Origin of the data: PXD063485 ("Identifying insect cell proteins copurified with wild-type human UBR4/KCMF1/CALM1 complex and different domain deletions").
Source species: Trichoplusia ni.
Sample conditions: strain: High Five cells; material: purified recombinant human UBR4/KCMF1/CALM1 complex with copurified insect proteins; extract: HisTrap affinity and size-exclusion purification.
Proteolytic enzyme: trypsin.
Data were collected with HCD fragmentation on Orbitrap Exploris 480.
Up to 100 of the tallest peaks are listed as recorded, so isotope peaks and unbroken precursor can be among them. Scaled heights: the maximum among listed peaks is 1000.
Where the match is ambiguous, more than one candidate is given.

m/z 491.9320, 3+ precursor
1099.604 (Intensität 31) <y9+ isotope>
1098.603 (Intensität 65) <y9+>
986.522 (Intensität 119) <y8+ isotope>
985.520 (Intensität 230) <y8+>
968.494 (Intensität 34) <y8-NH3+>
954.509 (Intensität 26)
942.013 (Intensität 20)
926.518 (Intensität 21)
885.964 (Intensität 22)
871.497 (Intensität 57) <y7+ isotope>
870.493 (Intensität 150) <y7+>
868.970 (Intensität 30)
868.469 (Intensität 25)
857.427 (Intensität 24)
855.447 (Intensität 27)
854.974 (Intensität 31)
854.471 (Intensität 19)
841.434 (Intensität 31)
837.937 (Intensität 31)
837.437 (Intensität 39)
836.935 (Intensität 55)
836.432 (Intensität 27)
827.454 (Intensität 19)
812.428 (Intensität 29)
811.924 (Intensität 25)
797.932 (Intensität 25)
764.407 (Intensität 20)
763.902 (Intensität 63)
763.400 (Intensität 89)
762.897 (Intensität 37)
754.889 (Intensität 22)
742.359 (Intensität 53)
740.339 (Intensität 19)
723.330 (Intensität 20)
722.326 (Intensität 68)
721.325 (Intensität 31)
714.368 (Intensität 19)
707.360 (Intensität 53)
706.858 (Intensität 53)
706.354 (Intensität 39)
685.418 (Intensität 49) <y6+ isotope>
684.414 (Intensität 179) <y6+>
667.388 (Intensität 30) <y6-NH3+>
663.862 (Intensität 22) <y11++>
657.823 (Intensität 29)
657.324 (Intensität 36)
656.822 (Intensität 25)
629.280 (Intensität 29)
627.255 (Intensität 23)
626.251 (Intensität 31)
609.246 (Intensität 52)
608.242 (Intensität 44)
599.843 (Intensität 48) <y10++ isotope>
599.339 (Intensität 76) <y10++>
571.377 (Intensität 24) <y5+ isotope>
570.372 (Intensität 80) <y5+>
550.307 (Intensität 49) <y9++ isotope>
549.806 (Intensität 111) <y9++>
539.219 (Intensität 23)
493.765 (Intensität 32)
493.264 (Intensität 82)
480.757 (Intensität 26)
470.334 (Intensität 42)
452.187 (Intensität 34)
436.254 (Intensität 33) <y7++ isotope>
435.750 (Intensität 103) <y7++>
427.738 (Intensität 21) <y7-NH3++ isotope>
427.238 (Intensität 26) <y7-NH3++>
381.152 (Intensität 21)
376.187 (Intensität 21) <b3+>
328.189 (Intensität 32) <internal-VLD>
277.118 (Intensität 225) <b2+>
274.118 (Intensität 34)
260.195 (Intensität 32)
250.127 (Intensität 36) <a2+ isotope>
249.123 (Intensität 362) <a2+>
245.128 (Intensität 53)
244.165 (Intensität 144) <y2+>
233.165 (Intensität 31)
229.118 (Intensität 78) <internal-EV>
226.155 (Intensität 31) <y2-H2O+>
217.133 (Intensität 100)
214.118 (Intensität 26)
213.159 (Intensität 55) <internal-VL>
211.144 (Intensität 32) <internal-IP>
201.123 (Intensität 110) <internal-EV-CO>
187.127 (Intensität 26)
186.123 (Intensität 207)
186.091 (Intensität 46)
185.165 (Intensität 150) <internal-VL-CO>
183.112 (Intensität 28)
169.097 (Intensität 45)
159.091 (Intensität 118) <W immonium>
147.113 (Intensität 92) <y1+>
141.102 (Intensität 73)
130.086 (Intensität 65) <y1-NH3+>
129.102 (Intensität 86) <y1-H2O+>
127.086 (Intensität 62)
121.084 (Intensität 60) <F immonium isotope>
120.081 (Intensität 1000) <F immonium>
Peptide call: FEVLDWNGRIPK
Confidence: 0.99
PTMs: none
Elemental formula: C69H104N18O18
Cleavages seen: 9 of 11
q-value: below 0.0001
Stretches of unproven order: G8-I10